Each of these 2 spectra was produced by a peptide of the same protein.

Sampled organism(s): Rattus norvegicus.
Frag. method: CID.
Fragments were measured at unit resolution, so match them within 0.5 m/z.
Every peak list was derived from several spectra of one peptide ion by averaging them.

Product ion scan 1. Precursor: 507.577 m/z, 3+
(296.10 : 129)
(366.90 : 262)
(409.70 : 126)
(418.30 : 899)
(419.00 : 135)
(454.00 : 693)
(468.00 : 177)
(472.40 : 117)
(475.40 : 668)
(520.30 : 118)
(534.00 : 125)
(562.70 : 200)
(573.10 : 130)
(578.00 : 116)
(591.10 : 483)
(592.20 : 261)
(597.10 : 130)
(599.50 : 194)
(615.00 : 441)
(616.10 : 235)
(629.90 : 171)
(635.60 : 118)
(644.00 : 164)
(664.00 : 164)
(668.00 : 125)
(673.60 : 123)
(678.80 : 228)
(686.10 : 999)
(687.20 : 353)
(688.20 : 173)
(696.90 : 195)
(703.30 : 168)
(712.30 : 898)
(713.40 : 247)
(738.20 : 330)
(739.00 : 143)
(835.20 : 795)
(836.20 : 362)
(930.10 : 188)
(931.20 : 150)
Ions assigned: y4 at 454.00; y5 +H at 591.10; y5 2+ at 296.10; y6 +F at 738.20; y7 +P at 835.20; y7 2+ at 418.30; y13 2+ at 712.30; y13 3+ at 475.40; b4 at 366.90; b5 +T at 468.00; b6 +F at 615.00; b7 +A at 686.10; b9 +PF at 930.10; b10 2+ +H at 534.00; b11 2+ +G at 562.70; b12 2+ +Y at 644.00; y5-H2O at 573.10; y13-H2O 2+ at 703.30; b6-H2O at 597.10; b13-H2O 2+ at 678.80; b6 iso1 at 616.10; b7 iso1 at 687.20; y7 iso1 at 836.20
Assignment: PPGDTFAPFHGYSK
Match confidence: secure
Also possible: -

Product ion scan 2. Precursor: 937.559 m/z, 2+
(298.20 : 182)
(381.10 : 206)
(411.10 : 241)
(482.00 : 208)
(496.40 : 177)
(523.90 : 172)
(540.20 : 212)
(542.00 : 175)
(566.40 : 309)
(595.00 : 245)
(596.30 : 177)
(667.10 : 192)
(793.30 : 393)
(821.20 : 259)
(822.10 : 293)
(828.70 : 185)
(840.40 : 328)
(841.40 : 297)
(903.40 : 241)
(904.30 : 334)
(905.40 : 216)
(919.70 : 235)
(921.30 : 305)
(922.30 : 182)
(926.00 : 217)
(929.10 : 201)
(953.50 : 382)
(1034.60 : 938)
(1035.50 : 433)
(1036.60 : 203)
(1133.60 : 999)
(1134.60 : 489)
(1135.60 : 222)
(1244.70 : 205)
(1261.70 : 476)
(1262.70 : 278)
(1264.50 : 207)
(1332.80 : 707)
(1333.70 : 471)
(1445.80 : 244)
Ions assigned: y3 +FSK at 381.10; y5 +AN at 566.40; y7 +NL at 793.30; y8 +Q at 921.30; y9 +I at 1034.60; y10 +V at 1133.60; y11 +K at 1261.70; y12 +A at 1332.80; y12 2+ at 667.10; y13 +I at 1445.80; b8 at 840.40; b9 +I at 953.50; b15 2+ at 821.20; y8-H2O at 903.40; y11-NH3 at 1244.70; b3-H2O at 298.20; b4-H2O at 411.10; y8 iso1 at 922.30; y9 iso1 at 1035.50; y10 iso1 at 1134.60; y11 iso1 at 1262.70; y12 iso1 at 1333.70
Assignment: TLTLIAKVIQNLANFSK
Match confidence: secure
Also possible: -

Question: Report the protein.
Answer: Ras/Rap GTPase-activating protein SynGAP (Syngap1, Q9QUH6).

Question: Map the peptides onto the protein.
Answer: TLTLIAKVIQNLANFSK (622-638), PPGDTFAPFHGYSK (971-984).

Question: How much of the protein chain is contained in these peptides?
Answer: Sequence coverage is 2% (31 of 1308 residues).